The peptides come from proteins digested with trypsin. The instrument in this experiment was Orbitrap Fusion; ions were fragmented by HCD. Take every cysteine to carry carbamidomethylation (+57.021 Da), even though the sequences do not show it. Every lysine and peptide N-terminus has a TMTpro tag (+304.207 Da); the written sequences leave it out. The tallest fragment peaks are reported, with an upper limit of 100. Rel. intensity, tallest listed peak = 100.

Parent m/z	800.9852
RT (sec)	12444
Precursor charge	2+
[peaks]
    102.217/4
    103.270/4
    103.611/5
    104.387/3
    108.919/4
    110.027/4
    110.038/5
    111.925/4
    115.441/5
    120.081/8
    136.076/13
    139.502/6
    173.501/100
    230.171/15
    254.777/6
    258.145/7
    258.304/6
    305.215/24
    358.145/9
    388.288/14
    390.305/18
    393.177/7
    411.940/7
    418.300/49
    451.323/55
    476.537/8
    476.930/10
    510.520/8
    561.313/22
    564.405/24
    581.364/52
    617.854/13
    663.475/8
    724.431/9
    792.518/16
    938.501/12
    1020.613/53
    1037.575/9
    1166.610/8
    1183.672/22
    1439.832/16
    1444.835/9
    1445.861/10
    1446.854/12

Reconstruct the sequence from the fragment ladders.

For precursor m/z 800.9852 and charge 2+: neutral mass 1599.956 Da.

Reading from the C-terminal end, the y series starts at water plus a proton (19.018):
y1 451.323: +432.305 = K(+304.21)
y2 564.405: +113.082 = L/I
y3 663.475: +99.070 = V
y4 792.518: +129.043 = E
y6 1020.613: +228.095 = a mass that would fit D + L/I, or E + V, or M + P, or N + N
y7 1183.672: +163.059 = Y
Delta mass, final y ion to intact peptide (MH+): 417.29 = L/I with the terminal +304.21

b ions, from the N-terminus, starting at a proton (1.007):
b1 418.300: +417.293 = L/I with the terminal +304.21
b2 581.364: +163.064 = Y
b 938.501: +357.137 = a gap that this step does not resolve
b 1037.575: +99.074 = V
What remains between the final b ion and the whole peptide (MH+, less water)? 545.38 = a mass that would fit K(+304.21) + L/I

Partial sequence: LY<228.095>EVLK. L is written for L/I.

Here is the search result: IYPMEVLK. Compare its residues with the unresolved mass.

228.095: PM, 228.093 by calculation
Its calculated mass is 1599.956 Da, and the precursor gives 1599.956.

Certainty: 99%
What each peak is:
136.08: imm Y
305.22: whole tag
358.15: internal PME
390.31: a1+
418.30: b1+
451.32: y1+
564.41: y2+
581.36: b2+
663.48: y3+
792.52: y4+
938.50: b5+
1020.61: y6+
1037.58: b6+
1183.67: y7+